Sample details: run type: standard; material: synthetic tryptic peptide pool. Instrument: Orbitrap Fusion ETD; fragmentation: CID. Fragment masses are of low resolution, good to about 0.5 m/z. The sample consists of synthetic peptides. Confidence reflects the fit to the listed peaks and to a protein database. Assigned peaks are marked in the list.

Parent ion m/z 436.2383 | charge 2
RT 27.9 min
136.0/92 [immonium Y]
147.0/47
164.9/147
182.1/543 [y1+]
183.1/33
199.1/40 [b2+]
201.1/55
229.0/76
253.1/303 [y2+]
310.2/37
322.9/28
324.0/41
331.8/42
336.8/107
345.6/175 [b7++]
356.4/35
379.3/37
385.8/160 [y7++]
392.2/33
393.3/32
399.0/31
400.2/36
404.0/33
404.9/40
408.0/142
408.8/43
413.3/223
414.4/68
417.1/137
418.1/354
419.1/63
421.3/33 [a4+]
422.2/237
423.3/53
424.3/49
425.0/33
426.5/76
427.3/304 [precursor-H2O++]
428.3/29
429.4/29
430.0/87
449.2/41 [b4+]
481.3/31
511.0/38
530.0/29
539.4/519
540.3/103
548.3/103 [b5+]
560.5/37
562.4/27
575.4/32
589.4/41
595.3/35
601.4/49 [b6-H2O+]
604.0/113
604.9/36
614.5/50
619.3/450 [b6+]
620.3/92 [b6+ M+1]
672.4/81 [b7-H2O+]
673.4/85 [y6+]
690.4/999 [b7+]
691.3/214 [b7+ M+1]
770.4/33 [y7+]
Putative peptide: TPLHVAAY
Estimated probability: 99%
Also possible: none close
Mods: none
Monoisotopic mass: 870.4600 Da
Precursor mass error: +2.4 ppm
Matched intensity: 51%
Observed mass: 870.462 Da
Peptide ends: one end was not made by the enzyme